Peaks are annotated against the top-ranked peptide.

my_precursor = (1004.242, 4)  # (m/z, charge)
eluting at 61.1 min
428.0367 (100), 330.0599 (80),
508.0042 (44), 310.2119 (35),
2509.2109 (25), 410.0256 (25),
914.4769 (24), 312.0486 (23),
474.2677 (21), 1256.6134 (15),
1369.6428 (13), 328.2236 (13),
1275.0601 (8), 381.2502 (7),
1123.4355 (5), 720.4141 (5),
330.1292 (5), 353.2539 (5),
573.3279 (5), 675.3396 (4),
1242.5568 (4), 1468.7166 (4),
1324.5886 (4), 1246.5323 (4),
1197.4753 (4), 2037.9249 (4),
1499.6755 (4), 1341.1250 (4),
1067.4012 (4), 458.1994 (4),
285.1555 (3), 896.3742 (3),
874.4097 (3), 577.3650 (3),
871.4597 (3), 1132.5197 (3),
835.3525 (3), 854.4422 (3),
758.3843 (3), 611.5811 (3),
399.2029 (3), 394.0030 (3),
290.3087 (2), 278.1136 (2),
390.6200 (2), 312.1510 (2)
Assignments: 285.1555 is internal-GNL; 310.2119 is b3-H2O+; 328.2236 is b3+; 381.2502 is b4-H2O+; 474.2677 is y4+; 573.3279 is y5+; 577.3650 is b6-H2O+; 720.4141 is y6+; 914.4769 is y8+; 1369.6428 is y12+; 1468.7166 is y13+
Sequence: LLTAPVLYNGNLVVGDSEGYM[Oxidation]HWVNPEDGHFVAQQK
Confidence: about even
Observed mass: 4012.939 Da

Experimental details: Proteolysis was carried out with trypsin.